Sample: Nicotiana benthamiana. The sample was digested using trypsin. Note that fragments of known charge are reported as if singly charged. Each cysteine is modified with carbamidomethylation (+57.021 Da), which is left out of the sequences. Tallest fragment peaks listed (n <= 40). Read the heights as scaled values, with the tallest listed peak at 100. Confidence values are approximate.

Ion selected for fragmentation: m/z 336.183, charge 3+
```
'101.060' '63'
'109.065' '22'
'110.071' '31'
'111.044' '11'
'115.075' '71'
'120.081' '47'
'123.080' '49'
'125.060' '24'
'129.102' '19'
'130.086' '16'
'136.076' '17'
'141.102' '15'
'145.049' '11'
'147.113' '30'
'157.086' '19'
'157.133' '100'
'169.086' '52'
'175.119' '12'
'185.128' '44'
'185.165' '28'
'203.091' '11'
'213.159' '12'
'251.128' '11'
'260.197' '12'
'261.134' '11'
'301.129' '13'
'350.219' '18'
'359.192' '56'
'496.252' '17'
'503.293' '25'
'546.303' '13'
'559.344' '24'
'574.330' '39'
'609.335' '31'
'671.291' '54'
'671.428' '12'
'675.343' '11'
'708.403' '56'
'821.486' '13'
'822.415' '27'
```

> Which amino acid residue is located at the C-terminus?
That is lysine (K).

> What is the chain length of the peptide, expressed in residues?
Its length is 8 residues.

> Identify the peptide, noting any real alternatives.
ALFEHYVK, probability 99%

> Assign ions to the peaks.
157.133,a2
120.081,imm F
185.128,b2
110.071,imm H
147.113,y1
822.415,y6
129.102,y1-H2O
136.076,imm Y
130.086,y1-NH3
546.303,y4
675.343,y5

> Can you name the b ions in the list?
b2.